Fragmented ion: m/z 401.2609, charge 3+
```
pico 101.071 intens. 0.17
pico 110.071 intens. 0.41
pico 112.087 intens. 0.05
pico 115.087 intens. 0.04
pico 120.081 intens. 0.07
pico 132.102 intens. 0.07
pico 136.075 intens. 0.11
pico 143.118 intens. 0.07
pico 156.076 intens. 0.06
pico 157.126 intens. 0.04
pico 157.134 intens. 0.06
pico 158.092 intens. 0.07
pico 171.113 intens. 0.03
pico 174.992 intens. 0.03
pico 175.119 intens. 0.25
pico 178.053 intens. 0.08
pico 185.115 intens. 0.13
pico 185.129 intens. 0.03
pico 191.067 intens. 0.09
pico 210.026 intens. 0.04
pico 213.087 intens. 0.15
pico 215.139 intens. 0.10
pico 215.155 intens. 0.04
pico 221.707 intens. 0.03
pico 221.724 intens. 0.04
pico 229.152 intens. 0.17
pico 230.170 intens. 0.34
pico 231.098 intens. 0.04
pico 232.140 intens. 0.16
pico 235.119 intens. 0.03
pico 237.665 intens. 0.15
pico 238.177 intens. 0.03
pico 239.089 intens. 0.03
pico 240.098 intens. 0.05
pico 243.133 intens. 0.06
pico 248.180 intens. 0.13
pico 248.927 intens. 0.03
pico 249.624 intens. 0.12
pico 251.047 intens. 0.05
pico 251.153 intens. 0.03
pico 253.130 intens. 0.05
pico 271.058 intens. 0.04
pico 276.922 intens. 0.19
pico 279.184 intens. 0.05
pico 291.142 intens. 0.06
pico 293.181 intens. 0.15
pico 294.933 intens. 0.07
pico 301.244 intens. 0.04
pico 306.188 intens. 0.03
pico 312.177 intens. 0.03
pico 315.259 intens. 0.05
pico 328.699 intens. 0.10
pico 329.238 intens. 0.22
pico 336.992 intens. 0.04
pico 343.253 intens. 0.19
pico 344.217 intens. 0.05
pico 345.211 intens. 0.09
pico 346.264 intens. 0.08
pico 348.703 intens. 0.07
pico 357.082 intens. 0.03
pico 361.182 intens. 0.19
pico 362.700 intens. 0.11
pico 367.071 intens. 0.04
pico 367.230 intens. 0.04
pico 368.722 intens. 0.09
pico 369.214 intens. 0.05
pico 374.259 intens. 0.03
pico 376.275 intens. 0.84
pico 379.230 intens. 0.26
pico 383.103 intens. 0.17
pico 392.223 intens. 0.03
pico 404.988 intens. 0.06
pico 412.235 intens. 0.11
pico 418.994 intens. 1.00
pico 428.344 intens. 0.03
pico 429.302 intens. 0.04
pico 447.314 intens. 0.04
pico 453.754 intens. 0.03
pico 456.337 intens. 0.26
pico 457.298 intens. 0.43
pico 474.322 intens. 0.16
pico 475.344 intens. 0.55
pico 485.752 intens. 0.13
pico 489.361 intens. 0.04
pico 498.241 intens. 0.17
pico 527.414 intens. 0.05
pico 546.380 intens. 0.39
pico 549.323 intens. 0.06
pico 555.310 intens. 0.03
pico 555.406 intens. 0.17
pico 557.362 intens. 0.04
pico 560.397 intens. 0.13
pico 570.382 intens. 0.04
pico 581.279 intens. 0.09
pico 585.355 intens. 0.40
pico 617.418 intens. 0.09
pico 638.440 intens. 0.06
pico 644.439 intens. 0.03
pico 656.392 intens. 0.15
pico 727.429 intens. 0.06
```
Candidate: [TMT6plex]-VQQAAVK[TMT6plex] - 0.99
PTMs: a TMT 6/10/11-plex tag on the N-terminus and a TMT 6/10/11-plex tag on K7
Molecular formula: C48[13C]8H98N12[15N]2O14
Calculated monoisotopic mass: 1200.7596 Da
Precursor mass error: +1.1 ppm
Share of listed intensity explained: 32%
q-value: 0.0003
Source protein: YtxH domain-containing protein (DQK91_01185, A0A6P1ZMK9)
Precursor neutral mass: 1200.761 Da
Residues whose order the peaks leave open: none
Fragment assignments:
376.28 → y1
475.34 → y2
238.18 → y2^2
546.38 → y3
617.42 → y4
329.24 → b1
457.30 → b2
585.36 → b3
656.39 → b4
727.43 → b5
301.24 → a1
429.30 → a2
557.36 → a3
101.07 → imm. Q
230.17 → whole tag

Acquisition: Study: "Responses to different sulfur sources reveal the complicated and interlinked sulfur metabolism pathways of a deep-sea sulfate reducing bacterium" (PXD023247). Source species: Oceanidesulfovibrio marinus. Conditions of this sample: run type: fraction series; strain: CS1; material: cells. Enzyme: trypsin. The measurements used Q Exactive Plus as the mass spectrometer and HCD for fragmentation.